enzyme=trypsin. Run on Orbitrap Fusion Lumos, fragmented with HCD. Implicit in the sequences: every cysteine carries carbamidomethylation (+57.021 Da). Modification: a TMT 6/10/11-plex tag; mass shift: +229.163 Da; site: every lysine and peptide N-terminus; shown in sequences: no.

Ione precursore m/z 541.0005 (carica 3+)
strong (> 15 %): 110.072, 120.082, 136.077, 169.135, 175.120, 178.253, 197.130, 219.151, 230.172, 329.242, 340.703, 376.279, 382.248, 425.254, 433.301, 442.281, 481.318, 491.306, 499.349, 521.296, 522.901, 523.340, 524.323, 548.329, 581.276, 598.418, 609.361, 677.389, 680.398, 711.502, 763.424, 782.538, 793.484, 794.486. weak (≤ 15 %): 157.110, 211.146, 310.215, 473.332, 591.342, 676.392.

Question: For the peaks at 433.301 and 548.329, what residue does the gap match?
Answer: The difference is 115.028, which corresponds to aspartate (D), residue mass 115.027.

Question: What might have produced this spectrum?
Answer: VIGVIAYQDGK (99%)

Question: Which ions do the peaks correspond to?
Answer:
mz,ion
136.077,imm(Y)
230.172,cleaved tag
329.242,b(1)
376.279,y(1)
433.301,y(2)
499.349,b(3)
548.329,y(3)
598.418,b(4)
676.392,y(4)
711.502,b(5)
782.538,b(6)

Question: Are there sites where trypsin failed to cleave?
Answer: Count: 0.

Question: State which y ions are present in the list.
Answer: y1, y2, y3 and y4.

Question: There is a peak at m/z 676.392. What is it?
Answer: The peak at m/z 676.392 belongs to y(4), i.e. the last 4 residues (QDGK), charge 1+.

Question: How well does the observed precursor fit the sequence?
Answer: The calculated m/z comes out at 540.9957, for an error of +8.9 ppm.